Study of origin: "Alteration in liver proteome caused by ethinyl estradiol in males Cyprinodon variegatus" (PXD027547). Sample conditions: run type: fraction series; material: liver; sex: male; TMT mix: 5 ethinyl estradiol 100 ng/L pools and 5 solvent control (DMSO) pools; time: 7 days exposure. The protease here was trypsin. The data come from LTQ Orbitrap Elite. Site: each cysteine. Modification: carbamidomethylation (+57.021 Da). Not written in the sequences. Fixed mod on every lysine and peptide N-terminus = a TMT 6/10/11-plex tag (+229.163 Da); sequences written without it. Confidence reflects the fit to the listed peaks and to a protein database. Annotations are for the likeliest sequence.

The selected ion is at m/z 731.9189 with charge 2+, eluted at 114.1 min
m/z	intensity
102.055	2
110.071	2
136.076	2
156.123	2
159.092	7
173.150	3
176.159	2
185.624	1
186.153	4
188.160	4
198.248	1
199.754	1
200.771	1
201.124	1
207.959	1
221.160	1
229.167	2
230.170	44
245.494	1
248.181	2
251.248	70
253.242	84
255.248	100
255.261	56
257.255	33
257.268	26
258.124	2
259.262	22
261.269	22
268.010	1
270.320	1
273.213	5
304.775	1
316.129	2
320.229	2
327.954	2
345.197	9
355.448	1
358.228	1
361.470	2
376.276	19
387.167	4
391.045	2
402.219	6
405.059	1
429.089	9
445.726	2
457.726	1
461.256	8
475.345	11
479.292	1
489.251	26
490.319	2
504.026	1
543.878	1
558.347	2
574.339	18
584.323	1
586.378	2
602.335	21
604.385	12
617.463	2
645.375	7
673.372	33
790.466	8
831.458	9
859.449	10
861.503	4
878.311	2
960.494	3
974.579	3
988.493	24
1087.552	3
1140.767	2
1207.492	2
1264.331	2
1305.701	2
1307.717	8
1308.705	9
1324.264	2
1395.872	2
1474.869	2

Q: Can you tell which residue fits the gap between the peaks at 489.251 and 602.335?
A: Difference 113.084, in line with leucine or isoleucine (L/I) (residue mass 113.084).

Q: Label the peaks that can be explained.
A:
  376.276 y1 +K
  475.345 y2 +V
  604.385 y3 +E
  790.466 y4 +W
  861.503 y5 +A
  974.579 y6 +L
  345.197 b1 +D
  402.219 b2 +G
  489.251 b3 +S
  602.335 b4 +L
  673.372 b5 +A
  859.449 b6 +W
  988.493 b7 +E
  1087.552 b8 +V
  586.378 y3-H2O
  584.323 b4-H2O
  461.256 a3
  574.339 a4
  645.375 a5
  831.458 a6
  960.494 a7
  387.167 internal-AWE
  102.055 immonium E
  159.092 immonium W
  230.170 intact tag

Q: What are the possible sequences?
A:
  DGSLAWEVK 99%

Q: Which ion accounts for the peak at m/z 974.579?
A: The ion y6 accounts for m/z 974.579: the last 6 residues (LAWEVK), charge 1+.

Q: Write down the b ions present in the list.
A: b1, b2, b3, b4, b5, b6, b7 and b8.

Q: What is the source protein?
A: LRP chaperone MESD (A0A3Q2D674), residues 198 to 206.

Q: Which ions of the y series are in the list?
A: y1, y2, y3, y4, y5 and y6.